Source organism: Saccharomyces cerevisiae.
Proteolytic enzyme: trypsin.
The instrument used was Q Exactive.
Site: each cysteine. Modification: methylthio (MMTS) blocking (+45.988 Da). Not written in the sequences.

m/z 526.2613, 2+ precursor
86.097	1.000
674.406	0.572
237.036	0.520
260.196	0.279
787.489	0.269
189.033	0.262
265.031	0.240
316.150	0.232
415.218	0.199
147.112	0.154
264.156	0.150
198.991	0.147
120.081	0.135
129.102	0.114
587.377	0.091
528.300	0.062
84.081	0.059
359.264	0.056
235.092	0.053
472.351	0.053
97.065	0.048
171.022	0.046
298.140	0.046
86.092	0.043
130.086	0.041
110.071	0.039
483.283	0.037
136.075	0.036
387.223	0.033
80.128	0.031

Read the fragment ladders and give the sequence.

Charge 2+ and m/z 526.2613 put the neutral mass of the precursor at 1050.508 Da.

y series from the C-terminal end, starting value H2O + H+ (19.018):
y1 147.112: +128.094 = K
y2 260.196: +113.084 = L/I
y3 359.264: +99.068 = V
y4 472.351: +113.087 = L/I
y5 587.377: +115.026 = D
y6 674.406: +87.029 = S
y7 787.489: +113.083 = L/I
The gap from the last y ion to the whole peptide (MH+) is 264.03, which corresponds to a gap, perhaps C(+45.99) + D

Combined: [264.03 Da]LSDLVLK. These steps give only the mass of each gap. L is written for L/I.

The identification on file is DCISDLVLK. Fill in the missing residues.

Gap 264.03 -> DC[+45.9877] (264.024)
The peptide's calculated mass is 1050.509 Da.

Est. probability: 99%
What each peak is: K-NH3 immonium (84.081) | L/I immonium (86.097) | y1-H2O (129.102) | y1-NH3 (130.086) | y1 (147.112) | a2 (237.036) | y2 (260.196) | b2 (265.031) | int(ISD-H2O) (298.140) | int(ISD) (316.150) | y3 (359.264) | int(SDLV) (415.218) | y4 (472.351) | y5 (587.377) | y6 (674.406) | y7 (787.489)